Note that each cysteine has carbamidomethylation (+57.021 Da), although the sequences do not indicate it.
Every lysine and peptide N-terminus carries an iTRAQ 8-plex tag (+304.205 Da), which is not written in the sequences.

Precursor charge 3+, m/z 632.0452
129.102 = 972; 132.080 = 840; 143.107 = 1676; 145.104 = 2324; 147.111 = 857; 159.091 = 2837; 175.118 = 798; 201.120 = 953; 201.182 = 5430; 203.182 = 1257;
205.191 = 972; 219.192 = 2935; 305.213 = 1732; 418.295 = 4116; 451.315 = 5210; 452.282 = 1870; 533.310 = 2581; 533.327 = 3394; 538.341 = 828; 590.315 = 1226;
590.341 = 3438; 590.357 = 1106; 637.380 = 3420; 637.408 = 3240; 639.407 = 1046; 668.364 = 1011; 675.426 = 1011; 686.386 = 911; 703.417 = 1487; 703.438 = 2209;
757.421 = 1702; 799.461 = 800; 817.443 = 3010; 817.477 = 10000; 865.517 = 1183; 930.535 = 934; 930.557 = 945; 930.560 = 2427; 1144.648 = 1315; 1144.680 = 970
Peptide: LDGLNLVDIWK, 0.99
Formula: C74[13C]14H144N20[15N]2O23; Precursor error: -2.5 ppm; Explained intensity: 48%; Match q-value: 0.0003; Protein match: Alkaline phosphatase, tissue-nonspecific isozyme (ALPL, Q29486); Position in protein: 247-257; Species: Felis catus; Observed mass: 1893.114 Da
Fragment matches: immonium W (159.091) | intact tag (305.213) | b1 (418.295) | y1 (451.315) | b2 (533.327) | b3 (590.341) | y2 (637.408) | b4 (703.438) | b5-H2O (799.461) | b5 (817.477) | y4 (865.517) | b6 (930.557) | b8 (1144.648)

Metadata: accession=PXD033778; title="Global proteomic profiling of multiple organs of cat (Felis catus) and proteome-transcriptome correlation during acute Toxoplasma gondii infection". This one is from Felis catus. Enzyme: trypsin. The mass spectrometer used for acquisition was TripleTOF 5600.